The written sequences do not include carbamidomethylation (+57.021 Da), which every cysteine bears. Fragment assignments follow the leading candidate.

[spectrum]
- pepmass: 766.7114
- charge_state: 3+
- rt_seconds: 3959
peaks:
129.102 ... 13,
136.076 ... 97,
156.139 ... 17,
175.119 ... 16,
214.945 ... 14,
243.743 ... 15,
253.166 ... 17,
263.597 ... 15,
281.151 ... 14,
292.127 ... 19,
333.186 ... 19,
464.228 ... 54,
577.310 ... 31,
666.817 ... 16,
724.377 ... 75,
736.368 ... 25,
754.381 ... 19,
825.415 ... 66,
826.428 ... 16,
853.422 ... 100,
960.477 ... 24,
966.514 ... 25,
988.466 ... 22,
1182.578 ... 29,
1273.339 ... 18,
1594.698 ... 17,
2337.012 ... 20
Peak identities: 175.119: y(1) | 333.186: y(3) | 464.228: y(4) | 577.310: y(5) | 724.377: y(6) | 853.422: y(7) | 966.514: y(8) | 1182.578: y(10) | 754.381: b(7) | 825.415: b(8) | 666.817: b(12)++ | 253.166: b(2)-NH3 | 736.368: b(7)-H2O | 292.127: internal-YQ | 136.076: Y immonium
Peptide matches: {"LRPDANSAYQDTLEFLMASR": "99%"}
Modified residues: none
Calculated monoisotopic mass: 2297.1110 Da
Backbone bonds with an ion: 10 of 19
Protein's organism: Homo sapiens
Neutral mass: 2297.112 Da

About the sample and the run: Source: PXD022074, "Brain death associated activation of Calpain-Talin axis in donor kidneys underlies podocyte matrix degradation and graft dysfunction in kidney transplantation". In terms of species, the sample is from Homo sapiens. The sample: run type: fraction series; material: kidney cortex biopsy, pooled; fraction: gel slice 06. The digesting enzyme was trypsin. Instrument | Q Exactive HF.